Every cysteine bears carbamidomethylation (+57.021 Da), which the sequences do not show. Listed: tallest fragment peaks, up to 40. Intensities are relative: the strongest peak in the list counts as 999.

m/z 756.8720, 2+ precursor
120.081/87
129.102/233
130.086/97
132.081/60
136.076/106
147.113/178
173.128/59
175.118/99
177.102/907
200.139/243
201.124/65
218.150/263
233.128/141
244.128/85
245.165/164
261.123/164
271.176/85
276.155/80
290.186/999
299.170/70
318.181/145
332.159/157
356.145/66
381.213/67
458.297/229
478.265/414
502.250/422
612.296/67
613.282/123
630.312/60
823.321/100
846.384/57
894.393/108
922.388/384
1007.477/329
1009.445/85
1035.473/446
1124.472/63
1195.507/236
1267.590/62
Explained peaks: y1-H2O 129.102, y1-NH3 130.086, imm Y 136.076, y1 147.113, y2-H2O 200.139, y2-NH3 201.124, y2 218.150, int. SGV 244.128, int. PYA 332.159, y3 381.213, y4 478.265, b7 823.321, a8 894.393, b8 922.388, a9 1007.477, b9 1035.473
Ranking:
1) [+27.9949]-SDRYESGVIPYAK, uncertain, 50%
2) S[+27.9949]DRYESGVIPYAK, outside chance, 10%
3) SDRYES[+27.9949]GVIPYAK, outside chance, 10%
The site of the modification is ambiguous.
Neutral mass: 1511.729 Da

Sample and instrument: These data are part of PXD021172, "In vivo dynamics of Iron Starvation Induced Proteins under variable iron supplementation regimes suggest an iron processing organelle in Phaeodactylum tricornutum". Sampled organism(s): Phaeodactylum tricornutum. Sample conditions: material: cells. Digest: trypsin. Data acquired on Q Exactive Plus.